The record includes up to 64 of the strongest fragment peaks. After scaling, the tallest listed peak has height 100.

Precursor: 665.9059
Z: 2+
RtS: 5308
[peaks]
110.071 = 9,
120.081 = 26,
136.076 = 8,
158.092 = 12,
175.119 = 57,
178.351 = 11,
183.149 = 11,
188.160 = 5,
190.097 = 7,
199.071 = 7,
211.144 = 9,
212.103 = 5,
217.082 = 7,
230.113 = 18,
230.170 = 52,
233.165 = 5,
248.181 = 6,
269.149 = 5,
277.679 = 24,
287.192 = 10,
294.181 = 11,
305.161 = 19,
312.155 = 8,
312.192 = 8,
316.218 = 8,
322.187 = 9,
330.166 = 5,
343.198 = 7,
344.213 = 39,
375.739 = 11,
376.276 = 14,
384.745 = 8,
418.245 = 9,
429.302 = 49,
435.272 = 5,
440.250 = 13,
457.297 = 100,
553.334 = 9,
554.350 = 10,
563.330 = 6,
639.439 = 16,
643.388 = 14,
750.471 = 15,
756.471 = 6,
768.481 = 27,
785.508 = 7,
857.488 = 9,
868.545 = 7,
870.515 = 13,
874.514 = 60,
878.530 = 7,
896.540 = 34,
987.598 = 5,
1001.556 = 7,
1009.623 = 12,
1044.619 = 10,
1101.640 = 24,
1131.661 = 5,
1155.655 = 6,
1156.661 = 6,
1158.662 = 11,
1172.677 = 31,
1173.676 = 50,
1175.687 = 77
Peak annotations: 175.119 y1 +R, 322.187 y2 +F, 435.272 y3 +L, 563.330 y4 +Q, 874.514 y7 +PIT, 987.598 y8 +L, 1044.619 y9 +G, 287.192 b1 +(+229.16)-G, 344.213 b2 +G, 457.297 b3 +L, 554.350 b4 +P, 768.481 b6 +IT, 896.540 b7 +Q, 1009.623 b8 +L, 158.092 y1-NH3, 305.161 y2-NH3, 418.245 y3-NH3, 857.488 y7-NH3, 750.471 b6-H2O, 878.530 b7-H2O, 316.218 a2, 429.302 a3, 868.545 a7, 183.149 int(LP-CO), 211.144 int(LP), 212.103 int(TQ-H2O), 230.113 int(TQ), 294.181 int(PIT-H2O), 312.192 int(PIT), 343.198 int(ITQ), 440.250 int(PITQ), 553.334 int(PITQL), 120.081 Imm-F, 230.170 tag ion
Proposed sequence: (+229.16)-GGLPITQLFR 99%
Mods: a TMT 6/10/11-plex tag on the N-terminus
Formula: C59[13C]4H104N15[15N]O15
Monoisotopic mass: 1329.7972 Da
Precursor mass error: +0.1 ppm
Bond coverage: 8 of 9
Taxon: Homo sapiens
Order not shown by the fragments: I5-T6

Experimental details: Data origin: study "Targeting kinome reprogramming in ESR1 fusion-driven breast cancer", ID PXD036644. Species in the dataset: Homo sapiens and Mus musculus. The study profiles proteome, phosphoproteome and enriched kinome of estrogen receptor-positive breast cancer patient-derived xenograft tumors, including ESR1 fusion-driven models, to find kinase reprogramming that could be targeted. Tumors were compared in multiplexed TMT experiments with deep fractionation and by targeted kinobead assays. Sample details: material: patient-derived xenograft tumor; clinical group: ER-positive breast cancer; fraction: 04. The sample was digested using trypsin. Mass spectrometer: LTQ Orbitrap. Fragmentation method: HCD.